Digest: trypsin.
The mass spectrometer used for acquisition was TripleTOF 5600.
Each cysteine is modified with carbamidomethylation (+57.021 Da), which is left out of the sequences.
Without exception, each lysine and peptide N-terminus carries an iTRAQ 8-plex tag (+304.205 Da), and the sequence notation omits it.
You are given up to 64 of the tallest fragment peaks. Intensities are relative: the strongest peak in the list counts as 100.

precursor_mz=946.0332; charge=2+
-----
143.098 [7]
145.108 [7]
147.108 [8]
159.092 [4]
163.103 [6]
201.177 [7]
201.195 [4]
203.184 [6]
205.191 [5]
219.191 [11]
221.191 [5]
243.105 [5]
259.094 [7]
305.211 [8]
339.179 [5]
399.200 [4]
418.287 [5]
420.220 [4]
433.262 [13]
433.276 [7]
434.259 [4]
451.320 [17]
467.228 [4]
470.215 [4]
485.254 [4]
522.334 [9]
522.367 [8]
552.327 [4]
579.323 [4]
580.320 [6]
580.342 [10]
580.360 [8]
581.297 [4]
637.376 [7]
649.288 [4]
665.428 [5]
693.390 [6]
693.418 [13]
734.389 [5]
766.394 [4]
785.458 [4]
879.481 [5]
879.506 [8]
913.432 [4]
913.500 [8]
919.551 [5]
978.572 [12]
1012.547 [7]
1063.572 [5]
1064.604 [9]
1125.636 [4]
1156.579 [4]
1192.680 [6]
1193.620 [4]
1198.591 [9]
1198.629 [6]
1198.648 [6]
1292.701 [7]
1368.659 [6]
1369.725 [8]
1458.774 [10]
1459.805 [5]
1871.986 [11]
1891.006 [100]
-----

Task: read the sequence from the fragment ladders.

Converting the precursor at m/z 946.0332 (2+) to neutral mass gives 1890.052 Da.

y ions read from the C-terminal end; the starting point is water plus a proton (19.018):
y1 451.320: +432.302 = K(+304.21)
y3 637.376: +186.056 = a gap that could be A + D, or E + G
y5 913.500: +276.124 = a gap that could be E + F
y7 1198.648: +285.148 = a gap that could be E + R, or V + W
Remaining mass between the last y ion and MH+: 692.41 = an unresolved gap

b ladder, starting at 1.007 for a proton, read from the N-terminus:
b1 433.276: +432.269 = Q with the terminal +304.21
b2 580.342: +147.066 = F
b3 693.418: +113.076 = L/I
b4 879.506: +186.088 = W
b5 978.572: +99.066 = V
b6 1125.636: +147.064 = F
b8 1369.725: +244.089 = a gap that could be D + E, or M(+15.99) + P
Remaining mass between the last b ion and MH+ - H2O: 503.32 = a gap that could be A + K(+304.21)

Across the two ladders, b 1125.636 to the complement of y 637.376: 129.05 = E
Across the two ladders, b 1369.725 to the complement of y 637.376: 115.03 = D
Across the two ladders, b 1369.725 to the complement of y 451.320: 71.02 = A

Answer: the peptide is QFIWVFEDAK, with calculated mass 1890.050 Da. Caveat: nothing in these steps tells L from I.

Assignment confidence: confident
Identified fragments:
y(1): 451.320
y(3): 637.376
y(5): 913.500
y(6): 1012.547
y(7): 1198.648
y(9): 1458.774
b(1): 433.276
b(2): 580.342
b(3): 693.418
b(4): 879.506
b(5): 978.572
b(6): 1125.636
b(8): 1369.725
a(3): 665.428
W immonium: 159.092
tag ion: 305.211